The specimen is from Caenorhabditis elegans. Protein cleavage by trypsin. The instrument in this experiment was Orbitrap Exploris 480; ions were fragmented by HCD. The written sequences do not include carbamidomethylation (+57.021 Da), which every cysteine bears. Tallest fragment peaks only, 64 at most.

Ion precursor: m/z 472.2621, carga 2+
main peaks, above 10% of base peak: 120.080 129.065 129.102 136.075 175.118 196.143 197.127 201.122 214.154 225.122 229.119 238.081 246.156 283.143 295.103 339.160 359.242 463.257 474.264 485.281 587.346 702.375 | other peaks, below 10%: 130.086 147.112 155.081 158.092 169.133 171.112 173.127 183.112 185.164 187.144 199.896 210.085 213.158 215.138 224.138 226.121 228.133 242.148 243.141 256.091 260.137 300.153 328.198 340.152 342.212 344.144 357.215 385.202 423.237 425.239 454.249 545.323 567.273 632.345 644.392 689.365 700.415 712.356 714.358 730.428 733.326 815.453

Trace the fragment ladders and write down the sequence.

The precursor, m/z 472.2621 with charge state 2+, has neutral mass 942.510 Da.

y ladder, starting at 19.018 for water plus a proton, read from the C-terminus:
y1 175.118: +156.100 = R
y2 246.156: +71.038 = A
y3 359.242: +113.086 = L/I
y4 474.264: +115.022 = D
y5 587.346: +113.082 = L/I
y6 702.375: +115.029 = D
y7 815.453: +113.078 = L/I
From the final y ion to the whole peptide (MH+): 128.06 = Q

The matching peptide is QIDLDLAR; 942.513 Da is its calculated mass. The ladders do not distinguish L from I.

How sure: high
Assigned peaks:
m/z 702.375: y6
m/z 463.257: p-H2O++
m/z 474.264: y4
m/z 214.154: a2
m/z 587.346: y5
m/z 359.242: y3
m/z 175.118: y1
m/z 225.122: b2-NH3
m/z 339.160: b3-H2O
m/z 229.119: y4-NH3++
m/z 246.156: y2
m/z 340.152: b3-NH3
m/z 224.138: b2-H2O
m/z 567.273: b5-H2O
m/z 815.453: y7
m/z 344.144: internal DLD
m/z 242.148: b2
m/z 158.092: y1-NH3
m/z 300.153: internal DLA
m/z 342.212: y3-NH3